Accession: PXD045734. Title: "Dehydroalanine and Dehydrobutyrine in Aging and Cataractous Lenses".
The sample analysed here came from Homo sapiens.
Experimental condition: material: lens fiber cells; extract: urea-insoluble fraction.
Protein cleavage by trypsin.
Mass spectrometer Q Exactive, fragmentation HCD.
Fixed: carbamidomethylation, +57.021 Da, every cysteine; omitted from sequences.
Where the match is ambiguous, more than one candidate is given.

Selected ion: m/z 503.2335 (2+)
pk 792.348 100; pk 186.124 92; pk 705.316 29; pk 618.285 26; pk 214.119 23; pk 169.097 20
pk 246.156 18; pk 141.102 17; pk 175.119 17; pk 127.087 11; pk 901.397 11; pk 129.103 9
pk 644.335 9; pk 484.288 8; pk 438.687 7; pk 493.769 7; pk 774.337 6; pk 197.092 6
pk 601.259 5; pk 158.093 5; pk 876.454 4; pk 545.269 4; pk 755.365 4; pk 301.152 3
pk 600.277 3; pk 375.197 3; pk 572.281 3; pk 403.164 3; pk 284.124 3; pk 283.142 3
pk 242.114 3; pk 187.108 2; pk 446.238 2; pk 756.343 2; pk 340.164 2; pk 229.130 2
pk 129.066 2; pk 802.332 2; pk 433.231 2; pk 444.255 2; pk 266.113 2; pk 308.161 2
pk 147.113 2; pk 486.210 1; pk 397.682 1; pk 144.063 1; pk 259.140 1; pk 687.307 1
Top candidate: NVSSDGAEAR [99%]
Chemical formula: C38H64N14O18 | Mass error: +0.1 ppm | Order not fixed by the main ion series: N1-V2, D5-G6
Interpreted peaks:
pk 792.348 100 "y8"; pk 186.124 92 "a2"; pk 705.316 29 "y7"; pk 618.285 26 "y6"; pk 214.119 23 "b2"; pk 169.097 20 "int VS-H2O"
pk 246.156 18 "y2"; pk 141.102 17 "unknown"; pk 175.119 17 "y1"; pk 127.087 11 "unknown"; pk 901.397 11 "unknown"; pk 129.103 9 "unknown"
pk 644.335 9 "unknown"; pk 484.288 8 "unknown"; pk 438.687 7 "unknown"; pk 493.769 7 "unknown"; pk 774.337 6 "y8-H2O"; pk 197.092 6 "b2-NH3"
pk 601.259 5 "y6-NH3"; pk 158.093 5 "y1-NH3"; pk 876.454 4 "unknown"; pk 545.269 4 "unknown"; pk 755.365 4 "unknown"; pk 301.152 3 "b3"
pk 600.277 3 "y6-H2O"; pk 375.197 3 "y3"; pk 572.281 3 "unknown"; pk 403.164 3 "unknown"; pk 284.124 3 "b3-NH3"; pk 283.142 3 "b3-H2O"
pk 242.114 3 "unknown"; pk 187.108 2 "int VS"; pk 446.238 2 "y4"; pk 756.343 2 "unknown"; pk 340.164 2 "unknown"; pk 229.130 2 "y2-NH3"
pk 129.066 2 "int GA"; pk 802.332 2 "unknown"; pk 433.231 2 "unknown"; pk 444.255 2 "unknown"; pk 266.113 2 "unknown"; pk 308.161 2 "unknown"
pk 147.113 2 "unknown"; pk 486.210 1 "unknown"; pk 397.682 1 "unknown"; pk 144.063 1 "unknown"; pk 259.140 1 "unknown"; pk 687.307 1 "y7-H2O"